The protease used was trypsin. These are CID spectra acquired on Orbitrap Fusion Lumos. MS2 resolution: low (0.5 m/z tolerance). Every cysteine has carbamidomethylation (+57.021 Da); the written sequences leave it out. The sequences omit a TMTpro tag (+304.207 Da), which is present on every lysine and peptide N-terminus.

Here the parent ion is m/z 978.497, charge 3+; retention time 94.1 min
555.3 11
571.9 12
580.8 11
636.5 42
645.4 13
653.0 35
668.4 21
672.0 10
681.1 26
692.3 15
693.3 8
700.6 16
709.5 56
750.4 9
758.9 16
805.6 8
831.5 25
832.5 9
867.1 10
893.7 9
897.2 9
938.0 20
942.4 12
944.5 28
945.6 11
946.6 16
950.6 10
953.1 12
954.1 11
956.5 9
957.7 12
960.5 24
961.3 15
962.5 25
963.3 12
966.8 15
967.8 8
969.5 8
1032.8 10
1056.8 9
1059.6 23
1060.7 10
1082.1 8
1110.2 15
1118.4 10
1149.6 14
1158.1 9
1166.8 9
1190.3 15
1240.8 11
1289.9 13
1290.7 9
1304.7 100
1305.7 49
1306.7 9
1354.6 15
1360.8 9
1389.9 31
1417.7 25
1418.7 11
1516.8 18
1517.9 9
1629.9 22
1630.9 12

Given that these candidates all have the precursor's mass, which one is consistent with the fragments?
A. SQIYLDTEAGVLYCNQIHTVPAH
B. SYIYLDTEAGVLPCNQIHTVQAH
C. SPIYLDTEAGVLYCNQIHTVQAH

B, i.e. SYIYLDTEAGVLPCNQIHTVQAH. b and y ions matched: 3 for A, 21 for B and 9 for C.

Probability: 99%
Fragment assignments: 555.3 is y5, 653.0 is y11++, 668.4 is b3, 692.3 is y6, 693.3 is y6 isotope, 709.5 is y12++, 758.9 is y13++ or b11++, 831.5 is b4, 832.5 is b4 isotope, 938.0 is y17++, 944.5 is b5, 945.6 is b5 isotope, 1059.6 is b6, 1060.7 is b6 isotope, 1190.3 is y21++ or b18++, 1240.8 is b19++, 1304.7 is y11, 1305.7 is y11 isotope, 1360.8 is b9, 1389.9 is b22++, 1417.7 is y12 or b10, 1516.8 is y13 or b11, 1629.9 is b12, 1630.9 is b12 isotope